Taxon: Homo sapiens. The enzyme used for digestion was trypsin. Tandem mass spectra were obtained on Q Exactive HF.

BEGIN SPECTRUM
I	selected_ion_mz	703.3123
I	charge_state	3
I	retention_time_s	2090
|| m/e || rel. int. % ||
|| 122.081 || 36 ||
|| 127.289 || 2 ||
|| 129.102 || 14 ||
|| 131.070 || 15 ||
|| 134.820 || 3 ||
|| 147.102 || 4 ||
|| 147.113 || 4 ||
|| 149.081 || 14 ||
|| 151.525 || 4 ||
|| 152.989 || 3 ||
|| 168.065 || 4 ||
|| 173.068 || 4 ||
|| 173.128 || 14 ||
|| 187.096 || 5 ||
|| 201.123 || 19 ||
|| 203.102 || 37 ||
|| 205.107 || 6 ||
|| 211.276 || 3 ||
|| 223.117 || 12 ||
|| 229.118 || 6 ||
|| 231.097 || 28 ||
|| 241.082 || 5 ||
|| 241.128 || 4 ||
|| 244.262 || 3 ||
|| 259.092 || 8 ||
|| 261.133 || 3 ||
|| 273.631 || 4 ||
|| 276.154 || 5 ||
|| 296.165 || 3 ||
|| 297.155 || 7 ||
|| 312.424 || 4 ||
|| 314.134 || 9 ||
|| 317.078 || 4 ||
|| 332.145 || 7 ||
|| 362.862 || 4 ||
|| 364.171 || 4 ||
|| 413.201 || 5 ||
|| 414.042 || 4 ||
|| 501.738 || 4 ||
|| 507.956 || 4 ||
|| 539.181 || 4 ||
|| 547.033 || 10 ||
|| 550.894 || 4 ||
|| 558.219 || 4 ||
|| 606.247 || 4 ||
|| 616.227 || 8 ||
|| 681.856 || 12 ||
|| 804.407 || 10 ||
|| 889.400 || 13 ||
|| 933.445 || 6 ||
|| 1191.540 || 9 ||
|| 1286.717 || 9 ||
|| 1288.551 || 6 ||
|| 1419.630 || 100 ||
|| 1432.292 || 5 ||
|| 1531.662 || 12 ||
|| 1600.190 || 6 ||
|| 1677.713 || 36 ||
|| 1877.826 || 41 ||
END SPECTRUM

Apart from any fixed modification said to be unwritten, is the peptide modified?
Negative.

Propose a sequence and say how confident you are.
TETVEEPMEEEEAAKEEK
Certainty: almost certain, 99%

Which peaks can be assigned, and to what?
147.113 -> y1 | 276.154 -> y2 | 203.102 -> y3²⁺ | 804.407 -> y7 | 933.445 -> y8 | 1191.540 -> y10 | 1419.630 -> y12 | 1677.713 -> y14 | 1877.826 -> y16 | 231.097 -> b2 | 332.145 -> b3 | 129.102 -> y1-H2O | 314.134 -> b3-H2O | 413.201 -> b4-H2O | 173.128 -> TV-CO internal | 201.123 -> TV internal | 229.118 -> VE internal | 241.082 -> EE-H2O internal | 259.092 -> EE internal | 616.227 -> PMEEE internal